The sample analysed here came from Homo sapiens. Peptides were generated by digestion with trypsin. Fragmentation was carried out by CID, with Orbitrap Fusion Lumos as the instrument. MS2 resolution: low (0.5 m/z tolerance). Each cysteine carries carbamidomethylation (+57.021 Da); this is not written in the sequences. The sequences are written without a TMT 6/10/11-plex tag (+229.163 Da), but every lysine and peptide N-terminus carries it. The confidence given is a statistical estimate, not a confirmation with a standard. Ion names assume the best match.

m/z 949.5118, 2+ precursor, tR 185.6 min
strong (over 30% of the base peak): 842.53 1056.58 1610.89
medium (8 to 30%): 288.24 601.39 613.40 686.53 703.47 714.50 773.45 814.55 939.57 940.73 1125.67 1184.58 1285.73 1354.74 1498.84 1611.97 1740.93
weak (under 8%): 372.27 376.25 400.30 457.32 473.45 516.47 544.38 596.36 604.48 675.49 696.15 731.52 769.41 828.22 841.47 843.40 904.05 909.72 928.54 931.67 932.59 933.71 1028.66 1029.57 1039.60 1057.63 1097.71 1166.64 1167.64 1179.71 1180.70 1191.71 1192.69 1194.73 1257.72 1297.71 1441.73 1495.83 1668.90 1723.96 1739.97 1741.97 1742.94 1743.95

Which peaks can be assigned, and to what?
288.24	y2
613.40	y5
773.45	y6
1056.58	y8
1184.58	y9
1297.71	y10
1354.74	y11
1441.73	y12
1498.84	y13
400.30	b2
457.32	b3
544.38	b4
601.39	b5
714.50	b6
842.53	b7
939.57	b8
1125.67	b9
1285.73	b10
1495.83	b12
1610.89	b13
1723.96	b14
596.36	y5-NH3
1039.60	y8-NH3
1166.64	y9-H2O
1167.64	y9-NH3
372.27	a2
686.53	a6
814.55	a7
1097.71	a9
1257.72	a10
940.73	p-H2O^2
843.40	b7 M+1
1057.63	y8 M+1

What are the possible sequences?
GLGSGLQPWCPLDLR (confidence 99%)

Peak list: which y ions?
y2, y5, y6, y8, y9, y10, y11, y12 and y13.

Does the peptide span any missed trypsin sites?
No, none.

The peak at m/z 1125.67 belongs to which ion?
mz=1125.67; ion=b9; description=the first 9 residues (GLGSGLQPW), charge 1+

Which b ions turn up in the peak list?
b2, b3, b4, b5, b6, b7, b8, b9, b10, b12, b13 and b14.